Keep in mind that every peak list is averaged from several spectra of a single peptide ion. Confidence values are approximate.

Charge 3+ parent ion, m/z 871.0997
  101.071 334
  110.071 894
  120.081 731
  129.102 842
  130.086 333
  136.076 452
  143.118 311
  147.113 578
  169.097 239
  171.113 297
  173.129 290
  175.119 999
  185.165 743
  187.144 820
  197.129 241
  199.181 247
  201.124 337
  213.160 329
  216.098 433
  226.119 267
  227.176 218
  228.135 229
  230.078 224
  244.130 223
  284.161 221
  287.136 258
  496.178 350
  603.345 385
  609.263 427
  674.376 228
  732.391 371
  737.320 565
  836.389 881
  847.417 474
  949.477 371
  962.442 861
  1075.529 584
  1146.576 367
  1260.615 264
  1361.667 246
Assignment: NN[Deamidated]EHIQVITSLTNALDDESVIER
Match confidence: toss-up, 60%
Also possible: N[Deamidated]NEHIQVITSLTNALDDESVIER (toss-up, 40%)
The fragments leave the site open.
Protein match: PTS system mannitol-specific EIICBA component (mtlA, P00550); Position in protein: 597-619; Species: Escherichia coli
Labelled peaks under the best match: {"101.071": "immonium Q", "110.071": "immonium H", "173.129": "int SL-CO", "175.119": "y1", "185.165": "int VI-CO", "201.124": "int SL", "213.160": "int VI", "216.098": "int TN", "228.135": "int QV", "230.078": "b2", "287.136": "y2-NH3", "496.178": "b4", "603.345": "y5", "609.263": "b5", "732.391": "y6", "737.320": "b6", "836.389": "b7", "847.417": "y7", "949.477": "b8", "962.442": "y8", "1075.529": "y9", "1146.576": "y10", "1260.615": "y11", "1361.667": "y12"}

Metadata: Organism of origin: Escherichia coli. The method of fragmentation was HCD.